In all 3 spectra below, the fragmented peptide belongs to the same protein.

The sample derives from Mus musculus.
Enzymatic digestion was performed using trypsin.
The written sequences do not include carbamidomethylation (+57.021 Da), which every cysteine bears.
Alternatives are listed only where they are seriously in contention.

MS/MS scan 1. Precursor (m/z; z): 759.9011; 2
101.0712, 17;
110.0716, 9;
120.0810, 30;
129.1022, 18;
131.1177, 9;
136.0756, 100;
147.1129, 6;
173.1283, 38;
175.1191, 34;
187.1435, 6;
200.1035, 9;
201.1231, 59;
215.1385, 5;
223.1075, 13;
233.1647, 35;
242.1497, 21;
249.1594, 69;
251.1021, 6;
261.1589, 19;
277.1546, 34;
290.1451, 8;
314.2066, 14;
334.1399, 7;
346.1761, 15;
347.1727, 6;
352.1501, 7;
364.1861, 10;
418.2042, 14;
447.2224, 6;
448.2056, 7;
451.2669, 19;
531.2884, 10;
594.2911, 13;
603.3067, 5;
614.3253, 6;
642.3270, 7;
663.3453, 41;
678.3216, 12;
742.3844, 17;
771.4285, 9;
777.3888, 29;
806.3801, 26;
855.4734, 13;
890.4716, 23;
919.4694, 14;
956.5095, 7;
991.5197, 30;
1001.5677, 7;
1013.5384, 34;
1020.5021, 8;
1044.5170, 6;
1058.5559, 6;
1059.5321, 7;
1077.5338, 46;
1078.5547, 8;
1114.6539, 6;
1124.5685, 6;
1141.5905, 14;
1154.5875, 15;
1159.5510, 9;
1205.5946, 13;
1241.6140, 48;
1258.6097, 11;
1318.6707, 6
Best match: SLLQGTIQM[+15.9949]IQDR
Match probability: 0.99
Could also be: nothing close
Assignments:
* 101.0712 = immonium Q
* 173.1283 = a2
* 175.1191 = y1
* 201.1231 = b2
* 290.1451 = y2
* 314.2066 = b3
* 418.2042 = y3
* 531.2884 = y4
* 594.2911 = y10-H2O 2+
* 603.3067 = y10 2+
* 614.3253 = y5-CH4SO
* 678.3216 = y5
* 742.3844 = y6-CH4SO
* 806.3801 = y6
* 919.4694 = y7
* 956.5095 = y8-CH4SO
* 1013.5384 = y9-CH4SO
* 1020.5021 = y8
* 1059.5321 = y9-H2O
* 1077.5338 = y9
* 1141.5905 = y10-CH4SO
* 1205.5946 = y10
* 1318.6707 = y11
Looks chimeric with: YLSYTLNPDYIR (2+), giving b2 277.1546, b3 364.1861, y3 451.2669, y5 663.3453, y6 777.3888, y7 890.4716, y8 991.5197, y9 1154.5875, y10 1241.6140

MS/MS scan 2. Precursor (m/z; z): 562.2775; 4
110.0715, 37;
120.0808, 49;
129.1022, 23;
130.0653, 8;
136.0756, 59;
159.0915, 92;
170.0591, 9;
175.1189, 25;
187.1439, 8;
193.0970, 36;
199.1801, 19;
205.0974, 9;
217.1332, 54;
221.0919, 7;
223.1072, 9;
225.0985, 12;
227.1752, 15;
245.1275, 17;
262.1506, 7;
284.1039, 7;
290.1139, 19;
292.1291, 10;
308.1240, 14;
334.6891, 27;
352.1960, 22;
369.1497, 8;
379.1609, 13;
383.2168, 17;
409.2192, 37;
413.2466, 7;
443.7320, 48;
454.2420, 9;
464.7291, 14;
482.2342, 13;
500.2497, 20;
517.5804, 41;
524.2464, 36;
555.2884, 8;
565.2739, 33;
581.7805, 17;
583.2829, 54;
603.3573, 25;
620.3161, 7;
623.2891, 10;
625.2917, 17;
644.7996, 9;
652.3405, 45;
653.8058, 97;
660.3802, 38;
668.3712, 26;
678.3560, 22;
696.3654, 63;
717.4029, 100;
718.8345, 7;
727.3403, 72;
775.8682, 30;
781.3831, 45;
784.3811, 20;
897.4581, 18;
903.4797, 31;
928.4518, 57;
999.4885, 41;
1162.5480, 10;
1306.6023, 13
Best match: TLHSSGLPFGSYAFEKDFSR
Match probability: 0.99
Could also be: nothing close
Assignments:
* 110.0715 = immonium H
* 120.0808 = immonium F
* 136.0756 = immonium Y
* 175.1189 = y1
* 187.1439 = a2
* 205.0974 = internal FG
* 225.0985 = internal HS
* 245.1275 = y2-NH3
* 262.1506 = y2
* 290.1139 = internal GSY-H2O
* 292.1291 = internal FGS
* 308.1240 = internal GSY
* 352.1960 = b3
* 369.1497 = internal HSSG
* 379.1609 = internal GSYA
* 409.2192 = y3
* 464.7291 = y7 2+
* 500.2497 = y8 2+
* 517.5804 = y13 3+
* 524.2464 = y4
* 555.2884 = a6
* 565.2739 = b6-H2O
* 581.7805 = y9 2+
* 583.2829 = b6
* 625.2917 = y10 2+
* 644.7996 = y11-H2O 2+
* 652.3405 = y5
* 653.8058 = y11 2+
* 668.3712 = a7
* 678.3560 = b7-H2O
* 696.3654 = b7
* 727.3403 = y12 2+
* 775.8682 = y13 2+
* 781.3831 = y6
* 928.4518 = y7
* 999.4885 = y8
* 1162.5480 = y9
* 1306.6023 = y11
Looks chimeric with: GYWGGPAFLR (2+), giving b2 221.0919, y5 603.3573, y6 660.3802, y7 717.4029, y8 903.4797

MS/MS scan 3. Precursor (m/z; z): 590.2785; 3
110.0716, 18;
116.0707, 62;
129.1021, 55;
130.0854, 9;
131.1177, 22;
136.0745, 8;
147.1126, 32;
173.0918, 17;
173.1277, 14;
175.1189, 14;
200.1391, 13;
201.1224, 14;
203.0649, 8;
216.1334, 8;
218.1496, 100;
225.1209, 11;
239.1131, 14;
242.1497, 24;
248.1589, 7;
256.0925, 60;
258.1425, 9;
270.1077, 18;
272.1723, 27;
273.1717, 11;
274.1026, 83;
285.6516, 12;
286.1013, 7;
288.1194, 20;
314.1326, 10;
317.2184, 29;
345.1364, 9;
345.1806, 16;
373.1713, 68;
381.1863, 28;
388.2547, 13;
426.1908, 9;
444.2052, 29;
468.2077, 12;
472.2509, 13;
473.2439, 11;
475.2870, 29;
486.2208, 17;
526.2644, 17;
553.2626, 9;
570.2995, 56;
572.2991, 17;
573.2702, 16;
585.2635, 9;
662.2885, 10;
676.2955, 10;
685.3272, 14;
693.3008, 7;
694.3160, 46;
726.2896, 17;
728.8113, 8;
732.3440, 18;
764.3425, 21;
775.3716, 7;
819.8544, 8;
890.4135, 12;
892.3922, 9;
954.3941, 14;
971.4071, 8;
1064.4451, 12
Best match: IQAATDSKDISNCM[+15.9949]AK
Match probability: 0.99
Could also be: nothing close
Assignments:
* 129.1021 = y1-H2O
* 130.0854 = y1-NH3
* 147.1126 = y1
* 200.1391 = y2-H2O
* 201.1224 = y2-NH3
* 218.1496 = y2
* 225.1209 = b2-NH3
* 242.1497 = b2
* 270.1077 = internal ATD-H2O
* 288.1194 = internal ATD
* 486.2208 = y13 3+
* 585.2635 = y10 2+
* 662.2885 = y6-CH4SO
* 693.3008 = y12 2+
* 694.3160 = b13-NH3 2+
* 726.2896 = y6
* 732.3440 = y14-CH4SO 2+
* 764.3425 = y14 2+
* 775.3716 = y7-CH4SO
* 819.8544 = y15-NH3 2+
* 954.3941 = y8

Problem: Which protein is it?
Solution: Cell surface hyaluronidase (Cemip2, Q5FWI3).

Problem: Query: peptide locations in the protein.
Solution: TLHSSGLPFGSYAFEKDFSR (246-265), SLLQGTIQMIQDR (321-333), IQAATDSKDISNCMAK (1154-1169).

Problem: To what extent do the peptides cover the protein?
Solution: Of the 1383 residues in the protein, the peptides cover 49, or 4%.